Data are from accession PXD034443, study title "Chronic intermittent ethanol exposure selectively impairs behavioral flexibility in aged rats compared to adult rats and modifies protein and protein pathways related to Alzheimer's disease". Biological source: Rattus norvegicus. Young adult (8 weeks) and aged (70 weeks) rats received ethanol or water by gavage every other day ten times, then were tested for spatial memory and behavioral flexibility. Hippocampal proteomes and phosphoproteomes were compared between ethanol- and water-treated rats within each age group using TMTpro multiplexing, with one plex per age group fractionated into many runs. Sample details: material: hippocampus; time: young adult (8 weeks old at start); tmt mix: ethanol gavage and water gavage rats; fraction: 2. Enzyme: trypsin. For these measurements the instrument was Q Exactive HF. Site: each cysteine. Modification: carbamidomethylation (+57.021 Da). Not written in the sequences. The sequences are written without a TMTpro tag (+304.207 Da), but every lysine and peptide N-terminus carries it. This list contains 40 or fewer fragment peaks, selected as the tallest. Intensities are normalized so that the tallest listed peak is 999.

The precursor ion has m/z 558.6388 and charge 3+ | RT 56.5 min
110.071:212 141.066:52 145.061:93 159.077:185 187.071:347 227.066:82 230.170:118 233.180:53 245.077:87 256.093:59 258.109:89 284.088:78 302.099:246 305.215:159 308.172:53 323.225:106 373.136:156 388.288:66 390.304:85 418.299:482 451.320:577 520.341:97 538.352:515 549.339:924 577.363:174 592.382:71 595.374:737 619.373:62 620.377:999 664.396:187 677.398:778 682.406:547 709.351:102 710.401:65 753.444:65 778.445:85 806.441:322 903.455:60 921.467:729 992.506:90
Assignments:
internal AS-H2O 141.066
internal SG 145.061
internal AS 159.077
internal GE 187.071
internal ED-H2O 227.066
internal ED 245.077
internal AGE 258.109
internal GED-H2O 284.088
internal GED 302.099
whole tag 305.215
internal AGED 373.136
a1 390.304
b1 418.299
y1 451.320
y2-H2O 520.341
y2 538.352
b2 549.339
y3-H2O 577.363
a3 592.382
y3 595.374
b3 620.377
y4-H2O 664.396
b4 677.398
y4 682.406
y5 753.444
a5 778.445
b5 806.441
b6-H2O 903.455
b6 921.467
b7 992.506
Potential peptides:
- LMAGEDASGSK: 99%
PTMs: only the fixed ones | Precursor error: -0.3 ppm | Matched intensity: 91% | Backbone bonds with an ion: 10 of 10 | Residues the ladder does not order: none